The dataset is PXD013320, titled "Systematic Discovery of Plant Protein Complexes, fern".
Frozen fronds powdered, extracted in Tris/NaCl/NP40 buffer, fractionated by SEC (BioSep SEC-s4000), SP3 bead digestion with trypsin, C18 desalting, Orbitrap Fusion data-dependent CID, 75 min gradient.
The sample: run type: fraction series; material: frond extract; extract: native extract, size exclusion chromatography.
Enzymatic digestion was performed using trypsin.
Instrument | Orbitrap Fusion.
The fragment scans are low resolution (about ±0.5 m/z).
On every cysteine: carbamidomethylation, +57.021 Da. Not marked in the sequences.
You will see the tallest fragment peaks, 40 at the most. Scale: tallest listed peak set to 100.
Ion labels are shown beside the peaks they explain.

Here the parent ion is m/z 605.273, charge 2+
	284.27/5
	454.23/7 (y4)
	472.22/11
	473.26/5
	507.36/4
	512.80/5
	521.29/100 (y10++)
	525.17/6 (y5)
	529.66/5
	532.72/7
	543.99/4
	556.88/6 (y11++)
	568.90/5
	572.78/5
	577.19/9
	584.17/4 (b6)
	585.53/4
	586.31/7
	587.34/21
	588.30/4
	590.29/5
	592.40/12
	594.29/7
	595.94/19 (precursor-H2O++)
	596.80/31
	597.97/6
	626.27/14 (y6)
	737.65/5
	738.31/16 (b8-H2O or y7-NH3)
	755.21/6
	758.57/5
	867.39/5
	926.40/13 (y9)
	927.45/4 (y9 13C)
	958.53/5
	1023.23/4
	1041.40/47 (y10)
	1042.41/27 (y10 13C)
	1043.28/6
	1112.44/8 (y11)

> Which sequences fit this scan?
PADGNETAGSYK (confident, 99%)

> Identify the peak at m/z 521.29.
The peak at m/z 521.29 belongs to y10++, i.e. the last 10 residues (DGNETAGSYK), charge 2+.

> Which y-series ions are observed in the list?
y4, y5, y6, y9, y10 and y11.